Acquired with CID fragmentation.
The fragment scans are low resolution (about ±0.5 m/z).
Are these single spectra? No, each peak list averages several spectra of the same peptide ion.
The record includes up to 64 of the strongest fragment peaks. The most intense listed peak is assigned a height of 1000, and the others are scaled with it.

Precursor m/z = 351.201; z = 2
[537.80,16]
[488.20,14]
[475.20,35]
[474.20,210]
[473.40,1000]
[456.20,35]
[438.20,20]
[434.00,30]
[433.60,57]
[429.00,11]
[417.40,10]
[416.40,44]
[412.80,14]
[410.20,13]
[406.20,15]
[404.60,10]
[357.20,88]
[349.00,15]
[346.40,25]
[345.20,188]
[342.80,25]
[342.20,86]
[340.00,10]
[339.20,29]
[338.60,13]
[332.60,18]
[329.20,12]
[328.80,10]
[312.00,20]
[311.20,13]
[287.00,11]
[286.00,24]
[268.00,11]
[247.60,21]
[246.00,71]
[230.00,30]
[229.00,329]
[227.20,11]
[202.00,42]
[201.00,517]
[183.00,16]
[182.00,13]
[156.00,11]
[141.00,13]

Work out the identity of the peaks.
y_2 246.00; y_3 345.20; y_4 416.40; y_5 473.40; b_2 229.00; b_3 286.00; b_4 357.20; b_4-H2O 339.20; a_2 201.00; precursor-H2O 2+ 342.20; y_4 isotope 417.40; y_5 isotope 474.20

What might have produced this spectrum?
DIGAVAR
Est. probability: 95%
Runners-up: none found